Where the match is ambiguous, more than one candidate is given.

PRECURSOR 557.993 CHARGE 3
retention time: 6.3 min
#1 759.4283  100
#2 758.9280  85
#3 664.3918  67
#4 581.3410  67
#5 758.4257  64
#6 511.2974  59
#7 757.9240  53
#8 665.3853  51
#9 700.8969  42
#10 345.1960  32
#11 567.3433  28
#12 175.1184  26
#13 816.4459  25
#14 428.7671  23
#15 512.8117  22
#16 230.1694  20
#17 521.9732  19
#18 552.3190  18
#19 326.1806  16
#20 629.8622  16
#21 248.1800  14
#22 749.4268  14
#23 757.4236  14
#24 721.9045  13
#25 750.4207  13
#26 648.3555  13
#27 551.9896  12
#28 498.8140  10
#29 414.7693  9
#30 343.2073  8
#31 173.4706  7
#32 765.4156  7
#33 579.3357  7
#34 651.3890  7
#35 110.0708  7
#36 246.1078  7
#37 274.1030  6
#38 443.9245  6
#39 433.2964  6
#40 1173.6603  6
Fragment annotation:
* 175.12 = y1 +R
* 343.21 = y3 +PA
* 511.30 = y5 +PA
* 648.36 = y6 +H
* 816.45 = y8 +PA
* 664.39 = y11^2+ +GPK[TMT6plex]
* 345.20 = b1 +[TMT6plex]-D
* 428.77 = b4^2+ +GPK[TMT6plex]
* 512.81 = b6^2+ +PA
* 581.34 = b7^2+ +H
* 629.86 = b8^2+ +P
* 665.39 = b9^2+ +A
* 749.43 = b11^2+ +PA
* 326.18 = y3-17
* 551.99 = prec-18^3+
* 552.32 = prec-17^3+
* 110.07 = immonium H
* 230.17 = intact tag
Putative peptide: [TMT6plex]-DGPK[TMT6plex]PAHPAPAR
Match probability: 0.99
Other possibilities: none in contention
Cleavages seen: 7 of 11 | Taxon: Chaetomium thermophilum

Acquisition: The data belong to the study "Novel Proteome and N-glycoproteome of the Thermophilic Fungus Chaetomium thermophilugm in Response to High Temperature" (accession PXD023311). Source organism: Thermochaetoides thermophila. Conditions of this sample: strain: CGMCC 3.17990; material: mycelium; medium: CCM medium; time: 3 days growth; temperature: 30, 50 and 55 °C mixed in one TMT set; fraction: 7. Proteolytic enzyme: trypsin. The fragmentation method was HCD, and the measurements were made on Q Exactive Plus.